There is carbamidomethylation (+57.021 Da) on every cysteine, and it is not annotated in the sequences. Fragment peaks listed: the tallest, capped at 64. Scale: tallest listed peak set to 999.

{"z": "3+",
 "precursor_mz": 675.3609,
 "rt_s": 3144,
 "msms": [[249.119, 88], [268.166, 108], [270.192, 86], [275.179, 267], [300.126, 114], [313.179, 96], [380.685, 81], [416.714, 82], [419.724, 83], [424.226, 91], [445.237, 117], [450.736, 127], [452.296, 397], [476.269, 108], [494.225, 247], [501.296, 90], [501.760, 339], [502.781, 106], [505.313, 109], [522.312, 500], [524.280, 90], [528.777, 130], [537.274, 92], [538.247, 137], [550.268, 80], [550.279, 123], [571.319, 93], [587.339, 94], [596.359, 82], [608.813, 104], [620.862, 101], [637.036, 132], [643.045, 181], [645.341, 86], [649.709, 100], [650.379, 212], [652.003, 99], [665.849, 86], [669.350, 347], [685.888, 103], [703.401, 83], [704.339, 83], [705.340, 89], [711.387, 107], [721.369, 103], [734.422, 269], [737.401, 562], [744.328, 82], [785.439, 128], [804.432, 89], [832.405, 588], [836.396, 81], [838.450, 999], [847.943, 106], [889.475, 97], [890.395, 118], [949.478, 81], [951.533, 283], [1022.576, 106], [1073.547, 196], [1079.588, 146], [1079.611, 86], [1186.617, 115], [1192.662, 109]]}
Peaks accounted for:
ion	m/z
y4	522.312
y5	650.379
y6	737.401
y7	838.450
y7++	419.724
y8	951.533
y8++	476.269
y9	1022.576
y10	1079.588
y11	1192.662
b2	270.192
b4	550.279
b6	704.339
b7	832.405
b7++	416.714
b9++	501.760
b10	1073.547
b10++	537.274
b11	1186.617
y9-H2O++	502.781
y15-H2O++	785.439
b4-H3PO4	452.296
b5-H3PO4++	275.179
b7-H3PO4	734.422
b16-H2O++	847.943
precursor-H2O+++	669.350
int LPG	268.166
int PGQLGA	524.280
Call: RLS[+79.9663]LPGQLGALTSQPLHR
Confidence: confident, 99%
Mods: phosphorylation on S3 | Elemental formula: C85H147N28O27P | Monoisotopic mass: 2023.0728 Da | Bonds covered: 11 of 17 | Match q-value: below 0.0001 | Protein's organism: Homo sapiens | Measured neutral mass: 2023.061 Da | Order not shown by the fragments: R1-L2, S3-L4, P5-G6, P15-R18

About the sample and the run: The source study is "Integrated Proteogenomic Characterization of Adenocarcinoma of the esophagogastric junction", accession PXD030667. Source organism: Homo sapiens. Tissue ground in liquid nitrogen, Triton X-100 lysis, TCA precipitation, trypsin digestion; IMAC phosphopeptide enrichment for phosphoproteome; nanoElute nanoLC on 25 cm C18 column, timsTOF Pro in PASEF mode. Digestion enzyme: trypsin.